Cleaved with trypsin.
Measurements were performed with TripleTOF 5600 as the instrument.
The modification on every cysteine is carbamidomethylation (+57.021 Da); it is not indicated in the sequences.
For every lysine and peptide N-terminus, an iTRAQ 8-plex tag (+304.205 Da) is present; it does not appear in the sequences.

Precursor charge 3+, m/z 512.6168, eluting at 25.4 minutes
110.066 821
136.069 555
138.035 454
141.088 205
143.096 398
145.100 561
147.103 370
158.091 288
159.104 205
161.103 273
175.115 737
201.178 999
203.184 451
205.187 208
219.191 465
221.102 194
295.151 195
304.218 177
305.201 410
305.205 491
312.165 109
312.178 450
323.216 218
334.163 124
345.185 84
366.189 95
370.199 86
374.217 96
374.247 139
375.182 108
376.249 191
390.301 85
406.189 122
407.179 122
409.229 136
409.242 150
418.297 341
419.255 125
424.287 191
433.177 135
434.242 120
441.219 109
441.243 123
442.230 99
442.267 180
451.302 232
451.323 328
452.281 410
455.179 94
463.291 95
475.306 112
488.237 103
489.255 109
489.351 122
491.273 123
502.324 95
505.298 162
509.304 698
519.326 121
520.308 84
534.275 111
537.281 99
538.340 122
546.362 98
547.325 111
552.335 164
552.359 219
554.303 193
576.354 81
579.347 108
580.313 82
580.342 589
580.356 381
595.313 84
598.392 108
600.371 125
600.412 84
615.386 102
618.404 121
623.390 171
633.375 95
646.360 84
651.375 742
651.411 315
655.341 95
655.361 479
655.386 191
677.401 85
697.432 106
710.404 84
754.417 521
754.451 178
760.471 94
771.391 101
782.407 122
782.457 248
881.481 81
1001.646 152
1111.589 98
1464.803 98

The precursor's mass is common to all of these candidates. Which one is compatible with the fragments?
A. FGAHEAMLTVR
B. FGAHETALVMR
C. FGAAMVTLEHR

Answer: C, FGAAMVTLEHR.

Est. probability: 0.99
Annotated peaks: 651.375 is b4, 509.304 is b2, 580.342 is b3, 754.417 is y6, 655.361 is y5, 312.178 is y2, 452.281 is b1, 158.091 is y1-17, 295.151 is y2-17, 554.303 is y4, 424.287 is a1, 552.335 is a3, 782.407 is b5, 534.275 is y10-17(2+), 441.219 is y3, 537.281 is y4-17, 633.375 is b4-18, 881.481 is b6